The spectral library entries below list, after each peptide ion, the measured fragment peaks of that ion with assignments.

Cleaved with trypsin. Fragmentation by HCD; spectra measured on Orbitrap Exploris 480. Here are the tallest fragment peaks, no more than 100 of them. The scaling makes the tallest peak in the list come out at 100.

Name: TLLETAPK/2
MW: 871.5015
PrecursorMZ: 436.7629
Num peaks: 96
101.072 7
102.056 13 imm(E)
112.088 1
115.088 2
127.088 2
129.103 14 y1-H2O
130.051 1
130.086 1 y1-NH3
136.076 5
142.123 1
143.119 4
147.114 3 y1
155.083 1
169.135 2
175.120 19
185.166 1
187.122 1
187.127 1
187.145 100 a2
197.130 1 b2-H2O
199.182 3 int LL-CO
201.113 2
209.626 3
213.089 2 int ET-H2O
215.140 30 b2
226.121 2
226.157 3 y2-H2O
227.178 1 int LL
231.097 1 int ET
243.136 3 int LE
244.167 25 y2
244.198 2
255.111 4
260.650 3
266.168 6
272.136 5
277.156 1
290.148 11
315.204 5 y3
316.692 4
325.186 1
326.176 3
328.227 1 b3
344.186 2 int LET
359.206 17
366.689 2
372.209 2
389.694 1
397.212 2
398.561 6
398.896 3
401.220 3
407.205 3
416.255 8 y4
418.177 2
418.243 34
422.231 1
423.234 2
424.898 1
425.230 2
430.900 11
431.233 6
431.567 2
474.235 2
475.309 2
514.300 2
520.290 5
527.297 3
528.319 2
531.327 16
545.286 20 y5
548.287 20
562.300 1
588.395 2
589.400 2
597.289 1
614.371 1
615.353 1
632.376 15
640.369 2 y6-H2O
649.337 4
650.330 2
658.374 72 y6
677.330 23
717.450 2
734.357 4
743.404 3
750.384 3
758.435 2
760.364 6
761.413 4
771.461 5 y7
778.379 11
779.373 4
863.462 2
891.463 3
How sure: very strong

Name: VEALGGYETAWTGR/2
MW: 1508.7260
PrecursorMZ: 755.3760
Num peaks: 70
102.055 2 imm(E)
110.071 2
115.613 1
120.081 2
121.949 4
122.061 2
129.103 4
136.076 3 imm(Y)
143.119 1 int LG-CO
147.113 1
157.098 1
157.134 9 int AL-CO
171.113 1 int LG
175.120 3 y1
185.129 4 int AL
187.072 1
199.182 3
201.090 3 int EA
201.124 19 a2
227.177 2
228.136 1 int LGG
229.120 47 b2
232.142 3 y2
242.152 2 int ALG
282.146 1 b3-H2O
286.142 1
296.163 2 int EAL-H2O
300.157 56 b3
312.159 1
314.173 2 int EAL
333.189 8 y3
353.184 1
357.180 2
358.208 1
363.206 1
371.195 1 int EALG
385.247 5 a4
407.160 1 int GGYE
410.208 2
413.242 3 b4
434.244 2
442.271 1
519.270 10 y4
549.269 1
590.308 9 y5
591.304 2
605.806 2
618.345 1
641.339 2
691.356 19 y6
715.403 7
746.381 2
802.406 2
814.484 1
820.399 21 y7
869.455 1
877.424 2
885.510 3
948.472 2
983.465 14 y8
1019.521 1
1040.486 28 y9
1054.639 1
1079.505 2 y10-H2O
1097.045 1
1097.230 2
1097.507 100 y10
1210.592 23 y11
1281.631 26 y12
1410.690 3
How sure: very strong

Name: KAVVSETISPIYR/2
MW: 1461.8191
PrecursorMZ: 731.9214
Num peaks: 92
101.108 6 a1
110.072 30
115.087 4
118.390 3
118.399 4
129.103 54
129.115 3 imm(R)
136.077 7 imm(Y)
143.119 4 int AV-CO
147.114 9
155.122 3
156.079 4
166.063 8
171.115 8 int AV
171.151 4
175.119 12 y1
182.130 6 b2-H2O
183.115 6 b2-NH3
183.149 15
200.142 14 b2
209.144 3
212.105 8
228.114 3
237.134 3
237.526 2
266.164 3
270.184 2 int AVV
271.216 7 a3
273.137 9
281.199 14 b3-H2O
282.184 4 b3-NH3
284.107 11
284.175 10
291.169 5
299.210 32 b3
300.159 3
301.131 43
321.158 4 y2-NH3
370.284 16 a4
380.272 4 b4-H2O
386.243 4
398.279 28 b4
400.199 15
430.359 3
460.210 3
485.313 5 b5
497.283 4
500.192 4
508.711 7
531.303 4 y4-NH3
548.325 11 y4
562.321 4
587.766 4
614.354 6 b6
626.341 3
632.854 4
635.357 26 y5
648.621 3
650.799 6
672.308 4
678.309 4
714.418 9
722.923 9 precursor-H2O++
723.417 16 precursor-NH3++
723.894 13
741.363 4
748.440 14 y6
803.309 4
828.491 5 b8
849.490 32 y7
853.362 3
888.323 4
890.380 4
902.479 5
914.341 9
915.534 4 b9
925.909 4
932.343 3
939.457 6
940.479 3
956.420 4
978.536 25 y8
979.526 12
1048.567 4
1065.563 100 y9
1164.626 65 y10
1164.922 5
1166.651 11
1263.696 29 y11
1334.742 18 y12
1335.739 25 y12 isotope
1336.758 6
How sure: very strong